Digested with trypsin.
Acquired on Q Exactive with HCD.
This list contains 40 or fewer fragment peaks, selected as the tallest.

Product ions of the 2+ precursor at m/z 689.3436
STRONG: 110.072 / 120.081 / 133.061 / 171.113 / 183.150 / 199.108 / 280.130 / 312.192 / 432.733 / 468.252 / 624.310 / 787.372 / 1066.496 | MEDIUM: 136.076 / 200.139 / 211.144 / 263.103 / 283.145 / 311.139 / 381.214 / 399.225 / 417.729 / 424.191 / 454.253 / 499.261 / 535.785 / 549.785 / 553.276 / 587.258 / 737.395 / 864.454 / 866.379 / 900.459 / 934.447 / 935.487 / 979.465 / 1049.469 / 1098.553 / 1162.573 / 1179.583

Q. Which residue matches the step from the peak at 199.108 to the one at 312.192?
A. The gap equals 113.084 and corresponds to leucine or isoleucine (L/I), which has a residue mass of 113.084.

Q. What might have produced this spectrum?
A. TPISLTNHAYFN
Estimated probability: 0.99

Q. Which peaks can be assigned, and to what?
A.
m/z 110.072: imm H
m/z 120.081: imm F
m/z 133.061: y1
m/z 136.076: imm Y
m/z 171.113: a2
m/z 183.150: int. PI-CO
m/z 199.108: b2
m/z 211.144: int. PI
m/z 263.103: y2-NH3
m/z 280.130: y2
m/z 283.145: int. YF-CO
m/z 311.139: int. YF
m/z 312.192: b3
m/z 381.214: b4-H2O
m/z 399.225: b4
m/z 424.191: int. TNHA
m/z 432.733: b8++
m/z 468.252: b9++
m/z 549.785: b10++
m/z 864.454: b8
m/z 866.379: y7
m/z 935.487: b9
m/z 979.465: y8
m/z 1049.469: y9-NH3
m/z 1066.496: y9
m/z 1098.553: b10
m/z 1179.583: y10

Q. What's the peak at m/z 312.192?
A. The peak at m/z 312.192 is b3: the first 3 residues (TPI), charge 1+.

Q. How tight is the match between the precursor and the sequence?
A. A theoretical m/z of 689.3435 puts the error at +0.1 ppm.

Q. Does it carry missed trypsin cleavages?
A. No missed sites.

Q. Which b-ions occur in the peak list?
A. b2, b3, b4, b8, b9 and b10.